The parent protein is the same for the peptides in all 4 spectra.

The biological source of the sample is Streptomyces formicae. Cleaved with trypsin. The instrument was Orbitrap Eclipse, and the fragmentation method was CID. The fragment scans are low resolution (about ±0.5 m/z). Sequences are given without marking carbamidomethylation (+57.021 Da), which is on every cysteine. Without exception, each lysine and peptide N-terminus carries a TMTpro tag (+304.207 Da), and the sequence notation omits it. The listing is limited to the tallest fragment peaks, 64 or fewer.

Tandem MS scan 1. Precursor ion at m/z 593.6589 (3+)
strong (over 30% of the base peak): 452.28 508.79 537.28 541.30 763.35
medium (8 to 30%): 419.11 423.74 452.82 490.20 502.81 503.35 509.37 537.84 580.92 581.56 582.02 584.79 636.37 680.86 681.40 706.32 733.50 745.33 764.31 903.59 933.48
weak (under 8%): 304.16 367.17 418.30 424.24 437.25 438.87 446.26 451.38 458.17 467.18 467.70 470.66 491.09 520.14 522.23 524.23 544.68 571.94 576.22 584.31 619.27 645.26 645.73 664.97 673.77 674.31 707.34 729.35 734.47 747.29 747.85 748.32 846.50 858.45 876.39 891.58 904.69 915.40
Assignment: IPAFIGLGSEADER
P(correct): 99%
Explained peaks:
ion	m/z
y2	304.16
b1	418.30
y3	419.11
y8(2+)	438.87
b6(2+)	452.28
y4	490.20
y4 M+1	491.09
b7(2+)	508.79
b8(2+)	537.28
b9(2+)	580.92
y5	619.27
b10-H2O(2+)	636.37
b11(2+)	680.86
y6	706.32
y6 M+1	707.34
b4	733.50
b4 M+1	734.47
y7-H2O	745.33
y7	763.35
y7 M+1	764.31
b5	846.50
y8-H2O	858.45
y8	876.39
b6	903.59
b6 M+1	904.69
y9	933.48

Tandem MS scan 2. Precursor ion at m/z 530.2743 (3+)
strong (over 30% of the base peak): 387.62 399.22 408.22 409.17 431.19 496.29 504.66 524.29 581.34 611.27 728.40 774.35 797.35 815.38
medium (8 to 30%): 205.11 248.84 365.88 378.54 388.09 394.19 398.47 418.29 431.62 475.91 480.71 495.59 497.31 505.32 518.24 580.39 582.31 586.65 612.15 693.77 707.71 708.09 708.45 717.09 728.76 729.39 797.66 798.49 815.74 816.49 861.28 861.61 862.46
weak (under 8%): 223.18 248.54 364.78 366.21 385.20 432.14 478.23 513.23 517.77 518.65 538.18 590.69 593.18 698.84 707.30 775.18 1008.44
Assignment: LYFSYDSPHR
P(correct): 99%
Explained peaks:
ion	m/z
y4(2+)	248.84
y6(2+)	387.62
b4(2+)	408.22
y3	409.17
b1	418.29
y7(2+)	431.19
y4-H2O	478.23
b5-H2O(2+)	480.71
y4	496.29
y4 M+1	497.31
y8(2+)	504.66
precursor-H2O(3+)	524.29
b6-H2O(2+)	538.18
b2	581.34
b2 M+1	582.31
y9(2+)	586.65
b7(2+)	590.69
y5-H2O	593.18
y5	611.27
y5 M+1	612.15
b9-H2O(2+)	698.84
b9(2+)	708.09
b3	728.40
y6	774.35
y6 M+1	775.18
b4	815.38
y7	861.28
y8	1008.44

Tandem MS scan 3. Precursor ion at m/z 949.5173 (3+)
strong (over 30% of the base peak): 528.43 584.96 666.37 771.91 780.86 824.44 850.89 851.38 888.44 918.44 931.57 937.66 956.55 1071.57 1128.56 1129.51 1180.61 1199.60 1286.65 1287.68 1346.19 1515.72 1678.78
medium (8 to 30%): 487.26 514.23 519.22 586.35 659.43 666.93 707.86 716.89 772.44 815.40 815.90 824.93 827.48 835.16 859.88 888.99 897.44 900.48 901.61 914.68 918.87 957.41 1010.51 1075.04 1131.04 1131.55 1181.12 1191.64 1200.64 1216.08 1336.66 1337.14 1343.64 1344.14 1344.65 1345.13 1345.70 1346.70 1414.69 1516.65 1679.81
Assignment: GLAITGTHLYTQSAGDEQLVAQLR
P(correct): 99%
Explained peaks:
ion	m/z
y4	487.26
b8(2+)	528.43
b9(2+)	584.96
y5	586.35
b4	659.43
b10(2+)	666.37
y13(2+)	707.86
b11(2+)	716.89
b12-H2O(2+)	771.91
b12(2+)	780.86
b13-H2O(2+)	815.40
b13(2+)	824.44
y7	827.48
b14-H2O(2+)	850.89
b14(2+)	859.88
b15(2+)	888.44
b7-H2O	900.48
b7	918.44
y8	956.55
y8 M+1	957.41
b17(2+)	1010.51
y9	1071.57
b18(2+)	1075.04
y10	1128.56
y10 M+1	1129.51
b19(2+)	1131.04
b20(2+)	1180.61
y11	1199.60
y11 M+1	1200.64
b21(2+)	1216.08
y12	1286.65
y12 M+1	1287.68
b23(2+)	1336.66
y13	1414.69
y14	1515.72
y14 M+1	1516.65
y15	1678.78
y15 M+1	1679.81

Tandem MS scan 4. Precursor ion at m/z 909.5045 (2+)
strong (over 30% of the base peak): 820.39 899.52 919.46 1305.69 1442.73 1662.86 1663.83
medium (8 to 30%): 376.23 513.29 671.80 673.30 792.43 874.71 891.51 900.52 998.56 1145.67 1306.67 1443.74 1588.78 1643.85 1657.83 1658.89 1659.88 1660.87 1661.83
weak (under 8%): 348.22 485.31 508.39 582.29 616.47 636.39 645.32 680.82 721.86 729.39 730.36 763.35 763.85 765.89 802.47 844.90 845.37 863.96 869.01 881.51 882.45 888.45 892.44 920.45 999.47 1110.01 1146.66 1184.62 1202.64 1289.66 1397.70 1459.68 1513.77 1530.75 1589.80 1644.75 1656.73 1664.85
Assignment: AHCFVPSVSAVALR
P(correct): 99%
Explained peaks:
ion	m/z
a1	348.22
b1	376.23
a2	485.31
b2	513.29
y6	616.47
a3	645.32
b10-H2O(2+)	671.80
b3	673.30
b10(2+)	680.82
y13(2+)	721.86
b11(2+)	730.36
b12(2+)	765.89
a4	792.43
b4	820.39
y9-H2O	881.51
y9-NH3	882.45
a5	891.51
y9	899.52
b5	919.46
b5 M+1	920.45
y10	998.56
y11	1145.67
y11 M+1	1146.66
b8-H2O	1184.62
b8	1202.64
b9	1289.66
y12	1305.69
y12 M+1	1306.67
y13	1442.73
y13 M+1	1443.74
b11	1459.68
b12-NH3	1513.77
b12	1530.75
b13	1643.85
b13 M+1	1644.75

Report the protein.
DUF676 domain-containing protein (KY5_3666, A0A291QB45).

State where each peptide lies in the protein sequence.
LYFSYDSPHR (171-180), GLAITGTHLYTQSAGDEQLVAQLR (277-300), IPAFIGLGSEADER (338-351), AHCFVPSVSAVALR (352-365).

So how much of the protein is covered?
Residues covered: 62; residues in the protein: 413; coverage: 15%.